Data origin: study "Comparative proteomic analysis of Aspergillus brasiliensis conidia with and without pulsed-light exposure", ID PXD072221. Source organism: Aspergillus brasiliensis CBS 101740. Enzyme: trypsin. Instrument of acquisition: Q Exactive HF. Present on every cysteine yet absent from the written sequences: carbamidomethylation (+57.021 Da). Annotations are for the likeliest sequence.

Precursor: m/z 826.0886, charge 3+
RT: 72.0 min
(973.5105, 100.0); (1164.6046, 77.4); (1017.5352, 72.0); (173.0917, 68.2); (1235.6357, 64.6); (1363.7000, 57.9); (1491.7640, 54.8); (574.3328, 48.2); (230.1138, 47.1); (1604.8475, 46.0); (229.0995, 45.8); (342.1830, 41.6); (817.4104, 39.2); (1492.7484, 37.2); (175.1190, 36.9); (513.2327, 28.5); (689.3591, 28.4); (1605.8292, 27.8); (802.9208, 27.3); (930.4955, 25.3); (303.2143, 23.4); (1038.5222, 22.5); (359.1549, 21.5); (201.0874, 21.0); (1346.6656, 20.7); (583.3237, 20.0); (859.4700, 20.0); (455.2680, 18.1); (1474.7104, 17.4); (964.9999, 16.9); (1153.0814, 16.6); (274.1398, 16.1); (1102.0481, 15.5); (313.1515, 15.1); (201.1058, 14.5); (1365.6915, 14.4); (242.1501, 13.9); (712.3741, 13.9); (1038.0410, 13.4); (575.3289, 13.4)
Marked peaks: y1 +R 175.12, y2 +K 303.21, y5 +AAE 574.33, y6 +D 689.36, y7 +Q 817.41, y8 +L 930.50, y9 +S 1017.54, y10 +F 1164.60, y11 +A 1235.64, y12 +Q 1363.70, y13 +Q 1491.76, y14 +L 1604.85, y14++ 802.92, y15++ +I 859.47, y17++ +PM 973.51, y18++ +E 1038.04, y20++ +GA 1102.05, b2 +TA 173.09, b3 +T 274.14, y12-NH3 1346.67, y13-NH3 1474.71, y17-NH3++ 965.00, b4-H2O 313.15, b6-H2O 513.23, internal-AE 201.09, internal-PM-CO 201.11, internal-PM 229.10, internal-ATG 230.11, internal-LQ 242.15, internal-PMI 342.18, internal-TGAE 359.15, internal-PMIL 455.27, internal-PMILQ 583.32
Proposed peptide: TATGAEPMILQQAFSLQDAAEKR 99%
Intensity explained: 89%
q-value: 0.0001
Source protein: Eisosome protein 1 (ASPBRDRAFT_45014, A0A1L9UGF9)
Location: 262-284
Protein's organism: Aspergillus brasiliensis
Measured neutral mass: 2475.244 Da
Order not shown by the fragments: T1-A2, G4-A5, P7-M8, A19-E21